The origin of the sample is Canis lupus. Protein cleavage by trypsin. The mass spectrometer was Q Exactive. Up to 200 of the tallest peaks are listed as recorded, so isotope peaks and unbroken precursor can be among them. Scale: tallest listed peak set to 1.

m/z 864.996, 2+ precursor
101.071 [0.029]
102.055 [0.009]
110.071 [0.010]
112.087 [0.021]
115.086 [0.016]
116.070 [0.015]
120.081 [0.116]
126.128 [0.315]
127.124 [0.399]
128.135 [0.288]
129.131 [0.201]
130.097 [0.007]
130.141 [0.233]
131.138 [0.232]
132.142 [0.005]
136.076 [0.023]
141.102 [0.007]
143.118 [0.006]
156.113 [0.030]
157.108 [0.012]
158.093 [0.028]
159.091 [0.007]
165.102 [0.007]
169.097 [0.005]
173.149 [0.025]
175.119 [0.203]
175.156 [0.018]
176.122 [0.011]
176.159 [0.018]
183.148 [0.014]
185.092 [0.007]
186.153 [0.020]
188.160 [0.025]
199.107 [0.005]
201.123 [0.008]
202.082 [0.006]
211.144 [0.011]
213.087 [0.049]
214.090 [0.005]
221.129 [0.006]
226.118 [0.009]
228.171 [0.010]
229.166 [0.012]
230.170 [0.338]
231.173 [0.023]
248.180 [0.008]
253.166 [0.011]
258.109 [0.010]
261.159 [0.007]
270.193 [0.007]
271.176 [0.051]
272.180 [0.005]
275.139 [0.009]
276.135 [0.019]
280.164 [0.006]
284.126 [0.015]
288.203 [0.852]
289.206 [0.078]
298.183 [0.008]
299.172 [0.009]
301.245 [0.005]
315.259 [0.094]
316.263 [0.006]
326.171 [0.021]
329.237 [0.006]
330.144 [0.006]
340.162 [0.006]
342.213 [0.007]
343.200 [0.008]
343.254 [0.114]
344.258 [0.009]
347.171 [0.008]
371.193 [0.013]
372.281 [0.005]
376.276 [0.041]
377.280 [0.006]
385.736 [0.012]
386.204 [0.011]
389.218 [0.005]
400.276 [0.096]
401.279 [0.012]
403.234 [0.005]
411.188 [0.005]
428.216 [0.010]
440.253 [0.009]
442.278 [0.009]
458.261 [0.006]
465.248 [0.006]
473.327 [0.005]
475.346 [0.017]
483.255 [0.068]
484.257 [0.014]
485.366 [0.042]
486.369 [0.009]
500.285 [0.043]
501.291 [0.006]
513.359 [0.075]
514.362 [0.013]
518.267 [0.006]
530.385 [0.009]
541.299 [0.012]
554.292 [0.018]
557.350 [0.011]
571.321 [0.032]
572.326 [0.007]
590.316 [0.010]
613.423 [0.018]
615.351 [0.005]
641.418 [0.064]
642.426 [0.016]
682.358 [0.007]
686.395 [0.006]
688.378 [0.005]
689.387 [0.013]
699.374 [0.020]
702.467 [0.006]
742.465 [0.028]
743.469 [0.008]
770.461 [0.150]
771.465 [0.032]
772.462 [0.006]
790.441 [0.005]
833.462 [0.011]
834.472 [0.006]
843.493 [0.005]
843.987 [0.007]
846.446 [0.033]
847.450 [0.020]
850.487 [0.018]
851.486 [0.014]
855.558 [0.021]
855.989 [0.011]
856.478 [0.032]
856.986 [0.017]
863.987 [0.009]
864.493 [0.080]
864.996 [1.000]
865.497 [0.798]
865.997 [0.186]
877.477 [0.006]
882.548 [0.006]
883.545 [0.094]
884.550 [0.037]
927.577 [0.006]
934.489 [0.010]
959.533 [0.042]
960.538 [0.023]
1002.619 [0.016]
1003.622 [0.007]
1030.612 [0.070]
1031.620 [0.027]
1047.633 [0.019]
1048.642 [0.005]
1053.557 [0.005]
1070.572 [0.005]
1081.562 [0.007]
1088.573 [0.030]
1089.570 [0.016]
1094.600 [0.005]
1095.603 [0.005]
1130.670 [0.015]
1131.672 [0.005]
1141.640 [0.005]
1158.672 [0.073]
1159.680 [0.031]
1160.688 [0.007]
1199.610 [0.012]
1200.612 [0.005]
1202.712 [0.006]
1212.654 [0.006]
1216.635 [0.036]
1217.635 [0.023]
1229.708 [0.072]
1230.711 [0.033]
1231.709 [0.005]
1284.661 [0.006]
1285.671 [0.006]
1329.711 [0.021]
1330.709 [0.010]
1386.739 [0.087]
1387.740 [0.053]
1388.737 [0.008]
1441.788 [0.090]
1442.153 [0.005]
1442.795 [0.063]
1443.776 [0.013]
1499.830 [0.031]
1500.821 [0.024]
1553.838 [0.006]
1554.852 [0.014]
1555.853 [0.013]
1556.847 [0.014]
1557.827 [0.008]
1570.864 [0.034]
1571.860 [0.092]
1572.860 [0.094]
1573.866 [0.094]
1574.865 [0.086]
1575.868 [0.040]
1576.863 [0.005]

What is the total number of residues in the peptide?
Length: 13 residues.

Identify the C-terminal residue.
R (arginine).

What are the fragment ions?
175.119 (y1 +R); 288.203 (y2 +L); 403.234 (y3 +D); 500.285 (y4 +P); 571.321 (y5 +A); 699.374 (y6 +Q); 846.446 (y7 +F); 959.533 (y8 +L); 1088.573 (y9 +E); 1216.635 (y10 +Q); 1329.711 (y11 +L); 1386.739 (y12 +G); 343.254 (b1 +(+229.16)-L); 400.276 (b2 +G); 513.359 (b3 +L); 641.418 (b4 +Q); 770.461 (b5 +E); 883.545 (b6 +L); 1030.612 (b7 +F); 1158.672 (b8 +Q); 1229.708 (b9 +A); 1441.788 (b11 +PD); 157.108 (y1-H2O); 158.093 (y1-NH3); 270.193 (y2-H2O); 271.176 (y2-NH3); 386.204 (y3-NH3); 483.255 (y4-NH3); 554.292 (y5-NH3); 682.358 (y6-NH3); 1070.572 (y9-H2O); 1199.610 (y10-NH3); 1141.640 (b8-NH3); 315.259 (a1); 372.281 (a2); 485.366 (a3); 613.423 (a4); 742.465 (a5); 1002.619 (a7); 1130.670 (a8); 855.989 (parent-H2O^2); 856.478 (parent-NH3^2); 864.996 (parent^2); 141.102 (internal-AP-CO); 169.097 (internal-AP); 185.092 (internal-PD-CO); 213.087 (internal-PD); 258.109 (internal-QE); 261.159 (internal-LF); 276.135 (internal-FQ); 284.126 (internal-APD); 299.172 (internal-GLQ); 326.171 (internal-PDL); 347.171 (internal-FQA); 371.193 (internal-LQE); 389.218 (internal-LFQ); 428.216 (internal-GLQE); 101.071 (immonium Q); 102.055 (immonium E); 112.087 (immonium R-NH3); 120.081 (immonium F); 230.170 (intact tag); 126.128 (reporter ion); 127.124 (reporter ion); 128.135 (reporter ion); 129.131 (reporter ion); 130.141 (reporter ion); 131.138 (reporter ion); 132.142 (reporter ion iso1); 176.122 (y1 iso1); 214.090 (internal-PD iso1); 231.173 (intact tag iso1); 272.180 (y2-NH3 iso1); 289.206 (y2 iso1); 316.263 (a1 iso1); 344.258 (b1 iso1); 401.279 (b2 iso1); 484.257 (y4-NH3 iso1); 486.369 (a3 iso1); 501.291 (y4 iso1); 514.362 (b3 iso1); 572.326 (y5 iso1); 642.426 (b4 iso1); 743.469 (a5 iso1); 771.465 (b5 iso1); 772.462 (b5 iso2); 847.450 (y7 iso1); 856.986 (parent-NH3^2 iso1); 865.497 (parent^2 iso1); 865.997 (parent^2 iso2); 884.550 (b6 iso1); 960.538 (y8 iso1); 1003.622 (a7 iso1); 1031.620 (b7 iso1); 1089.570 (y9 iso1); 1131.672 (a8 iso1); 1159.680 (b8 iso1); 1160.688 (b8 iso2); 1200.612 (y10-NH3 iso1); 1217.635 (y10 iso1); 1230.711 (b9 iso1); 1231.709 (b9 iso2); 1330.709 (y11 iso1); 1387.740 (y12 iso1); 1388.737 (y12 iso2); 1442.795 (b11 iso1)

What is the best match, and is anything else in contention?
(+229.16)-LGLQELFQAPDLR
Posterior probability: 99%